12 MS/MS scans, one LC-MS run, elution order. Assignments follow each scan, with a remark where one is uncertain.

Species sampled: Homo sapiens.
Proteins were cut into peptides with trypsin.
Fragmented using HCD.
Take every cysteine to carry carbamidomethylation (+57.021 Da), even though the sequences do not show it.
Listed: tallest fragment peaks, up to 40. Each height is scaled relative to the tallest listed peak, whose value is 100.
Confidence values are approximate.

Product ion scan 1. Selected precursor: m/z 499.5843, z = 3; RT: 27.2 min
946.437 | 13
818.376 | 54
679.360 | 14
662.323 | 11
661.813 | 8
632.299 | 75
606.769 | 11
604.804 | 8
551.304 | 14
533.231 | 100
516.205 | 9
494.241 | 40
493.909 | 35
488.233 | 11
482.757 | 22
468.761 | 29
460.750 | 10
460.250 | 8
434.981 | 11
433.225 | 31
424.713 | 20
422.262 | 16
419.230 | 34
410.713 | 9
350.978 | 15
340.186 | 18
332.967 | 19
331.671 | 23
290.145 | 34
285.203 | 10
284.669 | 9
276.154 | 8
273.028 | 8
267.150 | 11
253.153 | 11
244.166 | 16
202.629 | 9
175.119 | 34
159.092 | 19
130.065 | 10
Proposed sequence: RKHEQWVNEDR
Confidence: 99%
Other possibilities: none close
Calculated monoisotopic mass: 1495.7280 Da
Intensity explained: 74%
Order not fixed by the main ion series: R1-K2, N8-E9
Marked peaks:
175.119  y1
290.145  y2
533.231  y4
632.299  y5
818.376  y6
946.437  y7
606.769  y9²⁺
285.203  b2
422.262  b3
551.304  b4
276.154  b4²⁺
679.360  b5
340.186  b5²⁺
433.225  b6²⁺
482.757  b7²⁺
661.813  b10²⁺
516.205  y4-NH3
202.629  b3-H2O²⁺
267.150  b4-H2O²⁺
331.671  b5-NH3²⁺
424.713  b6-NH3²⁺
493.909  precursor-NH3³⁺
159.092  Imm-W
494.241  precursor-NH3³⁺ 13C

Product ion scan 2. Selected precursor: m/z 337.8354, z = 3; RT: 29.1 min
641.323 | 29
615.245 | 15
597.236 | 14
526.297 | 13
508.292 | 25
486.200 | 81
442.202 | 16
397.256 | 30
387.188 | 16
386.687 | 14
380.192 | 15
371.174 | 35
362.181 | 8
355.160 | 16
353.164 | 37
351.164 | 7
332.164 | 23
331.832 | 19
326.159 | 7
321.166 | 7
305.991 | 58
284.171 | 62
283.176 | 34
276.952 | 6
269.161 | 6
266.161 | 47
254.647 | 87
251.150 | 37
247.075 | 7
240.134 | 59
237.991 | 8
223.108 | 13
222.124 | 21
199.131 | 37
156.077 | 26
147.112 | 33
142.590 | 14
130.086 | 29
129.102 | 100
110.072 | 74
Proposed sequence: [Gln->pyro-Glu]-QKMDELHK
Confidence: 99%
Other possibilities: none close
Calculated monoisotopic mass: 1010.4855 Da
Intensity explained: 83%
Order not fixed by the main ion series: Q1-K2
Marked peaks:
147.112  y1
284.171  y2
142.590  y2²⁺
397.256  y3
199.131  y3²⁺
526.297  y4
641.323  y5
321.166  y5²⁺
386.687  y6²⁺
240.134  b2
371.174  b3
486.200  b4
615.245  b5
129.102  y1-H2O
130.086  y1-NH3
266.161  y2-H2O
508.292  y4-H2O
254.647  y4-H2O²⁺
222.124  b2-H2O
223.108  b2-NH3
353.164  b3-H2O
597.236  b5-H2O
331.832  precursor-H2O³⁺
332.164  precursor-NH3³⁺
247.075  int(MD)
251.150  int(LH)
362.181  int(ELH-H2O)
380.192  int(ELH)
110.072  Imm-H

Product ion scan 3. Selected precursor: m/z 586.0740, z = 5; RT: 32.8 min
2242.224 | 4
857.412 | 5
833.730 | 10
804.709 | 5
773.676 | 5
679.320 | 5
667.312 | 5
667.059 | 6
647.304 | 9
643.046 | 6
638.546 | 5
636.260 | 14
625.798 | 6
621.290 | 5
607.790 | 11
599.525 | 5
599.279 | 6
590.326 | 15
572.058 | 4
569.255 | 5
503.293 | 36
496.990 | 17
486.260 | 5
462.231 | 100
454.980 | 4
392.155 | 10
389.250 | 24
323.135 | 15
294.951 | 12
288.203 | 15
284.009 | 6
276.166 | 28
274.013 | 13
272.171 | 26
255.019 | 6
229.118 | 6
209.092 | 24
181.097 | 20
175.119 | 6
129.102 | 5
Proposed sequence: EPNSASSTHQMHVSLKEDENNSNITR via the M+1 peak
Confidence: 55%
Other possibilities: something unlisted (45%)
Marked peaks:
175.119  y1
276.166  y2
389.250  y3
503.293  y4
590.326  y5
209.092  b2-H2O
323.135  b3-H2O

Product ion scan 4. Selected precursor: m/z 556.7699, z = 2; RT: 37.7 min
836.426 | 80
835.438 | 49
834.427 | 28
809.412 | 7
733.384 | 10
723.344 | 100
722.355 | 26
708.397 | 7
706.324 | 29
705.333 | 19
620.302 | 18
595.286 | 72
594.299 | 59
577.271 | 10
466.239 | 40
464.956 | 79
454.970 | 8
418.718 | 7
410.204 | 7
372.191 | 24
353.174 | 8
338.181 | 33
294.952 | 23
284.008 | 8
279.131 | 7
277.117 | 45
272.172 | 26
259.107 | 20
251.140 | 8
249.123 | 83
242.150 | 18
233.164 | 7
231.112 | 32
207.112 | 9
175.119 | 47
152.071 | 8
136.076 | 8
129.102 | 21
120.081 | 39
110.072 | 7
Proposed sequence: EFLQQ[Deamidated]QYR
Confidence: 60%
Other possibilities: EFLQ[Deamidated]QQYR (40%)
Marked peaks, taking the likeliest candidate:
175.119  y1
338.181  y2
466.239  y3
595.286  y4
723.344  y5
836.426  y6
418.718  y6²⁺
277.117  b2
577.271  y4-H2O
706.324  y5-NH3
410.204  y6-NH3²⁺
259.107  b2-H2O
372.191  b3-H2O
249.123  a2
242.150  int(LQ)
120.081  Imm-F
136.076  Imm-Y

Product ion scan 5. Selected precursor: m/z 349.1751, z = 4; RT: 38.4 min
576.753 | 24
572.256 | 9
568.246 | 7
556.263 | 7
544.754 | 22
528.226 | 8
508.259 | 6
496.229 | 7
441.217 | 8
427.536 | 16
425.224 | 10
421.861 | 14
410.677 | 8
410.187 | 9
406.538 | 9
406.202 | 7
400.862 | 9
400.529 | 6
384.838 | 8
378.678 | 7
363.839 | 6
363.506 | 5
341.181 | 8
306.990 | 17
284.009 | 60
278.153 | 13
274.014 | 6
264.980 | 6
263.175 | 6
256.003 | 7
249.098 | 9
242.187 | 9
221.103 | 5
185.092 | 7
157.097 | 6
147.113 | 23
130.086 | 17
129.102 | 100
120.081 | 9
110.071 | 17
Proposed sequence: LKPSM[Oxidation]QHMFMK
Confidence: 55%
Other possibilities: LKPSMQHM[Oxidation]FMK (40%)
Marked peaks, taking the likeliest candidate:
147.113  y1
278.153  y2
425.224  y3
556.263  y4
528.226  y8²⁺
576.753  y9²⁺
384.838  y9³⁺
427.536  y10³⁺
242.187  b2
129.102  y1-H2O
130.086  y1-NH3
496.229  y8-CH4SO²⁺
544.754  y9-CH4SO²⁺
568.246  y9-NH3²⁺
110.071  Imm-H
120.081  Imm-F

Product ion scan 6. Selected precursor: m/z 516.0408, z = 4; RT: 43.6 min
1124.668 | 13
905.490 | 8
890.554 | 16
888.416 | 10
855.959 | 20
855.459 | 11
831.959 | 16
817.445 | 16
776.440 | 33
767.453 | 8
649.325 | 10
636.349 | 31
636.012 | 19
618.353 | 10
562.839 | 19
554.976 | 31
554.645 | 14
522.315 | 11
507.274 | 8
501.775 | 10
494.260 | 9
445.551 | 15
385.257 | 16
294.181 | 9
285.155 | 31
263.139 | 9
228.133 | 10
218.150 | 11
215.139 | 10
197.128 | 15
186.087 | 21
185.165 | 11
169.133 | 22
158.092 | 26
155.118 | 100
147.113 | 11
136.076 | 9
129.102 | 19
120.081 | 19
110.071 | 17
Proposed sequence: [Acetyl]-LPVESVHILEDKENVVAK
Confidence: 60%
Other possibilities: something unlisted (40%)
Marked peaks:
147.113  y1
218.150  y2
855.459  y15²⁺
636.012  y17³⁺
129.102  y1-H2O
507.274  y9-H2O²⁺
110.071  Imm-H
636.349  y17³⁺ 13C
855.959  y15²⁺ 13C

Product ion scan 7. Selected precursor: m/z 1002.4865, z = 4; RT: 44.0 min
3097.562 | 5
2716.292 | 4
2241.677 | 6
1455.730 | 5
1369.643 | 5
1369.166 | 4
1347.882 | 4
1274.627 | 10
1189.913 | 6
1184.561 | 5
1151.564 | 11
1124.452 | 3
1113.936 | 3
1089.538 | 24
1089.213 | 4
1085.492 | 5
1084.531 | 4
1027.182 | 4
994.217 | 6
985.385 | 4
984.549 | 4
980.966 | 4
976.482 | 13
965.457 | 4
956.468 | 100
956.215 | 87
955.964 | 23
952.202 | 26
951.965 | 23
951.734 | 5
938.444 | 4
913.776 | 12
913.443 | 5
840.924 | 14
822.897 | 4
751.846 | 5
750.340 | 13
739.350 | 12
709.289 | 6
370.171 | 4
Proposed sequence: ANPGTNWGETLKPGPQQNWASKPQDNNVSNWGGAASVK via the M+1 peak
Confidence: 40%
Other possibilities: something unlisted (60%)
Marked peaks:
976.482  y10
965.457  y19²⁺
1369.166  y26²⁺
1027.182  y29³⁺
1089.213  y31³⁺
955.964  y36⁴⁺
956.468  y19-H2O²⁺
370.171  int(NPGT)
956.215  y36⁴⁺ 13C
1089.538  y31³⁺ 13C

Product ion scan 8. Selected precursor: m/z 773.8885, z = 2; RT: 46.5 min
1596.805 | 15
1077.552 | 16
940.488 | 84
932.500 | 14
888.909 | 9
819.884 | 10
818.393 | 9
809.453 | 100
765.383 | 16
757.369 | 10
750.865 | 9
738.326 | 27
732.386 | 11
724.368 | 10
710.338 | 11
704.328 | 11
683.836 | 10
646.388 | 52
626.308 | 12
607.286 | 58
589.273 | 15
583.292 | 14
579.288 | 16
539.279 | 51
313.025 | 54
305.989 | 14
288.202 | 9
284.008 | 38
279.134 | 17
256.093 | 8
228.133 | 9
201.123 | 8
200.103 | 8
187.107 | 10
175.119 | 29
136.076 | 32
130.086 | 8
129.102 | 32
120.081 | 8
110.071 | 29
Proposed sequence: [Gln->pyro-Glu]-QALSSHMYSASLLR
Confidence: 99%
Other possibilities: none close
Calculated monoisotopic mass: 1545.7610 Da
Intensity explained: 63%
Order not fixed by the main ion series: Q1-L3, S9-L12
Marked peaks:
175.119  y1
288.202  y2
646.388  y6
809.453  y7
940.488  y8
1077.552  y9
539.279  y9²⁺
626.308  y11²⁺
607.286  b6
738.326  b7
279.134  b3-NH3
589.273  b6-H2O
579.288  a6
765.383  precursor-NH3²⁺
201.123  int(LS)
110.071  Imm-H
136.076  Imm-Y

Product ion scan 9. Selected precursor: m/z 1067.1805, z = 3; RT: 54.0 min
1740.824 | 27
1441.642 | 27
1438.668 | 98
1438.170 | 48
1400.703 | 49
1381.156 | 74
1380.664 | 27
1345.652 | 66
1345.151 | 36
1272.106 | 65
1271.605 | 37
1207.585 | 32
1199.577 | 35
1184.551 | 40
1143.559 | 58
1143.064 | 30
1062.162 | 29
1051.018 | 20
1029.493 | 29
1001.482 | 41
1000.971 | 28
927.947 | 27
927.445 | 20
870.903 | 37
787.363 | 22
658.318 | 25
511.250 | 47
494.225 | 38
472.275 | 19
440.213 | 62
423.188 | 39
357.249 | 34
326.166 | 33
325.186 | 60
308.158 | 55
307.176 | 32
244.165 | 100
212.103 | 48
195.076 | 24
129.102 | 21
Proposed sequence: NPLDAFEQGQVFLGNKEQGYEAYEDLPK
Confidence: 99%
Other possibilities: none close
Calculated monoisotopic mass: 3198.5146 Da
Intensity explained: 87%
Order not fixed by the main ion series: N1-P2, G9-V11, G14-K16, E17-Q18, G19-E24, P27-K28
Marked peaks:
244.165  y2
357.249  y3
472.275  y4
1184.551  y10
1441.642  y12
870.903  y15²⁺
927.445  y16²⁺
1000.971  y17²⁺
1143.064  y20²⁺
1271.605  y22²⁺
1345.151  y23²⁺
1380.664  y24²⁺
1438.170  y25²⁺
212.103  b2
325.186  b3
440.213  b4
511.250  b5
658.318  b6
787.363  b7
1199.577  b11
129.102  y1-H2O
195.076  b2-NH3
307.176  b3-H2O
308.158  b3-NH3
423.188  b4-NH3
494.225  b5-NH3
927.947  y16²⁺ 13C
1001.482  y17²⁺ 13C
1143.559  y20²⁺ 13C
1272.106  y22²⁺ 13C
1345.652  y23²⁺ 13C
1381.156  y24²⁺ 13C
1438.668  y25²⁺ 13C

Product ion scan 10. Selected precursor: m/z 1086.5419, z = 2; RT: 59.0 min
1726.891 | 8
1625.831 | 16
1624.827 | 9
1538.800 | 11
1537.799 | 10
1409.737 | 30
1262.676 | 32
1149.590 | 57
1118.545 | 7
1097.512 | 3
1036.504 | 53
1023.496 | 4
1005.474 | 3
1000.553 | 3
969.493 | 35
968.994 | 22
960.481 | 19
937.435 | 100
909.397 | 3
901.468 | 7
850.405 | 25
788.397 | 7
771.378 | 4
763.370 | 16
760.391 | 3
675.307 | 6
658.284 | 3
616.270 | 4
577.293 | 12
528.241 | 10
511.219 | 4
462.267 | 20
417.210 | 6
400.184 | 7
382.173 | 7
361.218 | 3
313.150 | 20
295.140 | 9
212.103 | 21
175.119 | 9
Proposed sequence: FSPNTSQFLLVSSWDTSVR via the M+1 peak
Confidence: 90%
Other possibilities: none close
Calculated monoisotopic mass: 2170.0695 Da
Intensity explained: 91%
Order not fixed by the main ion series: F1-S2, P3-T5, S17-V18
Marked peaks:
175.119  y1
361.218  y3
462.267  y4
577.293  y5
763.370  y6
850.405  y7
937.435  y8
1036.504  y9
1149.590  y10
1262.676  y11
1409.737  y12
1537.799  y13
1624.827  y14
968.994  y17²⁺
909.397  b8
760.391  y13-H2O²⁺
960.481  y17-NH3²⁺
616.270  b6-H2O
1005.474  b9-NH3
1118.545  b10-NH3
212.103  int(PN)
295.140  int(PNT-H2O)
313.150  int(PNT)
400.184  int(SPNT)
528.241  int(PNTSQ)
675.307  int(PNTSQF)
969.493  y17²⁺ 13C
1538.800  y13 13C
1625.831  y14 13C

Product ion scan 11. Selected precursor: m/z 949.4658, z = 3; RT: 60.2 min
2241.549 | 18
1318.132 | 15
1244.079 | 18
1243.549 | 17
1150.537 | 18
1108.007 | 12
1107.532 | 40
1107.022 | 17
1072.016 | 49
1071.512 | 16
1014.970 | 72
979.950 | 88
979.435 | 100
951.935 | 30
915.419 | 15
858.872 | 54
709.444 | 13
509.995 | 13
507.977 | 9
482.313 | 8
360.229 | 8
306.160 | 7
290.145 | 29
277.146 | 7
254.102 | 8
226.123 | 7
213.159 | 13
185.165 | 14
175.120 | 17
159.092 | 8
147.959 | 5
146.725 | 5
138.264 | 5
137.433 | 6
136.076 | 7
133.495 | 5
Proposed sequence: VIFWSALAGAIPLNGDSEEEANRDDR via the M+1 peak
Confidence: 90%
Other possibilities: none close
Calculated monoisotopic mass: 2844.3678 Da
Intensity explained: 61%
Order not fixed by the main ion series: V1-I2, G9-A10, P12-D24
Marked peaks:
175.120  y1
290.145  y2
858.872  y15²⁺
915.419  y16²⁺
979.435  y18²⁺
1014.970  y19²⁺
1071.512  y20²⁺
1107.022  y21²⁺
1150.537  y22²⁺
213.159  b2
360.229  b3
185.165  a2
159.092  Imm-W
1072.016  y20²⁺ 13C
1107.532  y21²⁺ 13C

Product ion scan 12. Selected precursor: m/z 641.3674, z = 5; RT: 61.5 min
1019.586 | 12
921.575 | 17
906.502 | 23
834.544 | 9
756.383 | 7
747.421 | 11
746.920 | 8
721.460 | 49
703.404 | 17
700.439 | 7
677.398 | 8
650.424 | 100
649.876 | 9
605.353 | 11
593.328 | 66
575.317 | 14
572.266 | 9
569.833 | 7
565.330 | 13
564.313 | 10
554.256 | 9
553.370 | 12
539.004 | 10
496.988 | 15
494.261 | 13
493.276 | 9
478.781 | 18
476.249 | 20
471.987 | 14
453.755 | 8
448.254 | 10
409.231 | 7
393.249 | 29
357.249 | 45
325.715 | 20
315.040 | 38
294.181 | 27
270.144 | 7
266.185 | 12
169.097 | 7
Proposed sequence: EAPPVVPPLANAISAALVSPATSQSIAPPVPLK
Confidence: 90%
Other possibilities: none close
Calculated monoisotopic mass: 3201.8013 Da
Intensity explained: 69%
Order not fixed by the main ion series: E1-V5, P7-V18, P20-Q24, P29-V30, P31-K33
Marked peaks:
357.249  y3
553.370  y5
650.424  y6
325.715  y6²⁺
721.460  y7
834.544  y8
921.575  y9
703.404  y14²⁺
746.920  y15²⁺
494.261  b5
593.328  b6
476.249  b5-H2O
575.317  b6-H2O
270.144  a3
565.330  a6
169.097  int(AP)
294.181  int(PPV)
393.249  int(PPVV)
493.276  int(PPLAN)
564.313  int(PPLANA)
572.266  int(PATSQS)
747.421  y15²⁺ 13C